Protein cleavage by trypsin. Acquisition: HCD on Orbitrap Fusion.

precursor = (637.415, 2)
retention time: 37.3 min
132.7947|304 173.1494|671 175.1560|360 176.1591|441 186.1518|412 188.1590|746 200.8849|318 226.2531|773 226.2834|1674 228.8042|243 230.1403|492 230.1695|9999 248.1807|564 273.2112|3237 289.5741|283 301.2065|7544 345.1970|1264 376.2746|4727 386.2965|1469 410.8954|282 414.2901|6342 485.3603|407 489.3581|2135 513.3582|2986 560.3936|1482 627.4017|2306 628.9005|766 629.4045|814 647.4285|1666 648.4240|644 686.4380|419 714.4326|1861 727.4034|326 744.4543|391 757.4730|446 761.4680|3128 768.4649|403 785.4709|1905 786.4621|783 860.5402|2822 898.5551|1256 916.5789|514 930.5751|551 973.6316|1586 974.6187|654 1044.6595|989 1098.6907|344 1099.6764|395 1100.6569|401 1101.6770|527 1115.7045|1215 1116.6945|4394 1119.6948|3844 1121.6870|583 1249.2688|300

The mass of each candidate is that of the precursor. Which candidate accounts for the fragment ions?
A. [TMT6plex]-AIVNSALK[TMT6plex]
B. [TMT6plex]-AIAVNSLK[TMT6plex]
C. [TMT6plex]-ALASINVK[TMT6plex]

Candidate A. The number of matched b and y ions is 13 for A, 8 for B and 6 for C.

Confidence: 99%
Identified fragments:
m/z 376.2746: y1 +K[TMT6plex]
m/z 489.3581: y2 +L
m/z 560.3936: y3 +A
m/z 647.4285: y4 +S
m/z 761.4680: y5 +N
m/z 860.5402: y6 +V
m/z 301.2065: b1 +[TMT6plex]-A
m/z 414.2901: b2 +I
m/z 513.3582: b3 +V
m/z 627.4017: b4 +N
m/z 714.4326: b5 +S
m/z 785.4709: b6 +A
m/z 898.5551: b7 +L
m/z 273.2112: a1
m/z 386.2965: a2
m/z 485.3603: a3
m/z 686.4380: a5
m/z 757.4730: a6
m/z 628.9005: prec-NH3++
m/z 230.1695: whole tag
m/z 629.4045: prec-NH3++ isotope